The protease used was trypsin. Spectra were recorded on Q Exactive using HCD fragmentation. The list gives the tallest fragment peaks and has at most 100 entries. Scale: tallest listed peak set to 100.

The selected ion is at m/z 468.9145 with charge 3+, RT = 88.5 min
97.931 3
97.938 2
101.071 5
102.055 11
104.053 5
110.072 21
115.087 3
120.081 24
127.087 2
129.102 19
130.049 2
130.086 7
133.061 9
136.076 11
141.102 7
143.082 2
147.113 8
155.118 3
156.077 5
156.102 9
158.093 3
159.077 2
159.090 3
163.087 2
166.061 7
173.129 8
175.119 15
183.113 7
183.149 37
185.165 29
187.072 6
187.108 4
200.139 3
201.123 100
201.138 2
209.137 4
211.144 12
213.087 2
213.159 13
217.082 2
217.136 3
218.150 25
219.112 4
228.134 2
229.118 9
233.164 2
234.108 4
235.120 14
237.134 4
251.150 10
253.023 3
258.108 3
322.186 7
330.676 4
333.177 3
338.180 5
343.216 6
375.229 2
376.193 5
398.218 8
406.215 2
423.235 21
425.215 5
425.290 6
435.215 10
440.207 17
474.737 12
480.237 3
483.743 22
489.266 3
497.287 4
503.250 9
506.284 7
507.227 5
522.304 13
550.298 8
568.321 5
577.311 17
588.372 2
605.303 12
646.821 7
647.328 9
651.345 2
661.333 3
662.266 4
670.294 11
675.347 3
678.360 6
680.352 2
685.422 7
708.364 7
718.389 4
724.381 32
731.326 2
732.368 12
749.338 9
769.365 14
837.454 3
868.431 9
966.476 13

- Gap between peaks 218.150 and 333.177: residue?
  Observed 115.027, residue mass 115.027, matched to aspartate (D).

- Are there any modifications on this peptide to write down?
  None.

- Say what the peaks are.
  immonium H = 110.072, y1-H2O = 129.102, y1-NH3 = 130.086, y1 = 147.113, immonium W = 159.090, y2-H2O = 200.139, a2 = 201.123, y2 = 218.150, b2 = 229.118, y3 = 333.177, y6++ = 338.180, y8++ = 435.215, y9-H2O++ = 474.737, y9++ = 483.743, y5 = 489.266, y6 = 675.347, y7 = 732.368, y9 = 966.476

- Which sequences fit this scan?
  DIPIPHGWGVDAK
ID confidence: near certain, 99%
Looks chimeric with: IHFVAEGEVTFR, 3+, precursor 468.91. Ions: y1 = 175.119, b2 = 251.150, y2 = 322.186, b3 = 398.218, y3 = 423.235, b4 = 497.287, y4 = 522.304, b5 = 568.321, y5 = 651.345, y6 = 708.364